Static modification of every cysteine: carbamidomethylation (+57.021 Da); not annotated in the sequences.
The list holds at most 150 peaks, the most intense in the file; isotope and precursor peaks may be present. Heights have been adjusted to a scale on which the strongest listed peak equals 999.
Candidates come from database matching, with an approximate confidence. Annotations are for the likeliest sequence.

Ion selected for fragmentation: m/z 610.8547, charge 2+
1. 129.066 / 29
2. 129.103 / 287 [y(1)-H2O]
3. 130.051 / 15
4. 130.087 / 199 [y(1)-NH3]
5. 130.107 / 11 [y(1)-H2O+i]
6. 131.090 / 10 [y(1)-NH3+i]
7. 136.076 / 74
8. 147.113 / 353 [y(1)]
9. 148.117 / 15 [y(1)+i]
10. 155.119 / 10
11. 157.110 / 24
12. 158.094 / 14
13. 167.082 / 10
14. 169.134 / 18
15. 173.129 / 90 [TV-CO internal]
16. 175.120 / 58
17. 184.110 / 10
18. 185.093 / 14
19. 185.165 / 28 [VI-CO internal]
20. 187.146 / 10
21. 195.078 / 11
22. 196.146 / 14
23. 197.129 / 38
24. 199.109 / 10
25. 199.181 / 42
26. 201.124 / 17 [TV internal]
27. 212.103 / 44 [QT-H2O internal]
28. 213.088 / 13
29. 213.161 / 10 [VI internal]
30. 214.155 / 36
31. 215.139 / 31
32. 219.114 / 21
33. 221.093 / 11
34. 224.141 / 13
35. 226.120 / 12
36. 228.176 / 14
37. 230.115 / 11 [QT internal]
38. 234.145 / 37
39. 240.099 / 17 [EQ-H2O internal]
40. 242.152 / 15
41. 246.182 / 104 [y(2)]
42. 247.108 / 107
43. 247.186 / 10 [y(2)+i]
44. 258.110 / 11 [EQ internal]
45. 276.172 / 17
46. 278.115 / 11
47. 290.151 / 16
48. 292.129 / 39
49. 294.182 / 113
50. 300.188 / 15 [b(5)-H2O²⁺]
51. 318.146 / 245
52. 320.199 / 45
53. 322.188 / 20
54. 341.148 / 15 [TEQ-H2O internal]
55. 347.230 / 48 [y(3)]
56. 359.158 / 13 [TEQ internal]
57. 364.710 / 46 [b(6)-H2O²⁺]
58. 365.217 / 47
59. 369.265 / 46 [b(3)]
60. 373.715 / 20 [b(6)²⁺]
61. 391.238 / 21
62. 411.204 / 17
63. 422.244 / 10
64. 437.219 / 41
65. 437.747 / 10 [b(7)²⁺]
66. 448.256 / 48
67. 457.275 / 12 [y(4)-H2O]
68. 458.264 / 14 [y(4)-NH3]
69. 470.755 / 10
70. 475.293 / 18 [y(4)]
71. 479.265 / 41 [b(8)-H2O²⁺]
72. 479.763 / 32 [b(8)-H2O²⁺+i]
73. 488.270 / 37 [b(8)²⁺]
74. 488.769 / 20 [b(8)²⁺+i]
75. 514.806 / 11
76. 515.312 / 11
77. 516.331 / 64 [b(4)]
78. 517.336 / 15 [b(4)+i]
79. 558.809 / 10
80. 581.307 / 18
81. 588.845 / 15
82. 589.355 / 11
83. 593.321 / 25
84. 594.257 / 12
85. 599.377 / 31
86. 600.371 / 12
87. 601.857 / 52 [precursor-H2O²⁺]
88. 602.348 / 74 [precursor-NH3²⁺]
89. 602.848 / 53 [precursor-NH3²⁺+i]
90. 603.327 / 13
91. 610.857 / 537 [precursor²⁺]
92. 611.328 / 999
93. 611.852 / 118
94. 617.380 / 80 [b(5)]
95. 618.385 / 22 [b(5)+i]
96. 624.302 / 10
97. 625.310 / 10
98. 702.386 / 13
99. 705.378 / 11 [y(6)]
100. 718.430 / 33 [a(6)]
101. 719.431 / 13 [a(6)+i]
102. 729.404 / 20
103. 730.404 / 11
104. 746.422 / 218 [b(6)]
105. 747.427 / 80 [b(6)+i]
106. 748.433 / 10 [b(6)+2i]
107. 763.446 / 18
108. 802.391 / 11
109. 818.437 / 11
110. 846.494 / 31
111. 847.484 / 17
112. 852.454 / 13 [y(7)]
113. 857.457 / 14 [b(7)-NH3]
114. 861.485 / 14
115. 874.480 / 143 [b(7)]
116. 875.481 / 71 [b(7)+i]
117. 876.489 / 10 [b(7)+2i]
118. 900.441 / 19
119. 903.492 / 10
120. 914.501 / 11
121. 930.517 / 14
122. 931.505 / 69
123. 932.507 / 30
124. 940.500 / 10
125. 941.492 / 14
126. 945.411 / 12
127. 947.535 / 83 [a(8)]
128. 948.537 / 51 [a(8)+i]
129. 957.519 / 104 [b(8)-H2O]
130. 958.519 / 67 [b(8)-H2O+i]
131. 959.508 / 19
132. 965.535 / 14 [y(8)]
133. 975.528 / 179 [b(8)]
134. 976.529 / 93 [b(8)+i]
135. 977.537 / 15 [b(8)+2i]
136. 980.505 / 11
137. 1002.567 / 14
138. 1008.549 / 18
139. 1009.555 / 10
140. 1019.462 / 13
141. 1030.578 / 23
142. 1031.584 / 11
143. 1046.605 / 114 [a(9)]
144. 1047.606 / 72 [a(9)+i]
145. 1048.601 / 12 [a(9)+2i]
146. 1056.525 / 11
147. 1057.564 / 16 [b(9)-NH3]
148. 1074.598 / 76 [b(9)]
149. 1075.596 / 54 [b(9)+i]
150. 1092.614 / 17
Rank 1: RVIFTEQTVK
Chance of being right: 99%
Modifications: none; Chemical formula: C55H93N15O16; Precursor error: +1.9 ppm; Share of listed intensity explained: 56%; Bonds covered: 8 of 9; Termini: one end was not made by the enzyme

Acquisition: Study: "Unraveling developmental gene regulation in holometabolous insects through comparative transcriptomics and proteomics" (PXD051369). Sample source (organism): Bombyx mori. Sample details: material: whole animal; time: pupa, day 3 post-pupation; stage: pupa. Protease for the digest: trypsin. The fragmentation method was HCD, and the measurements were made on Orbitrap Exploris 480.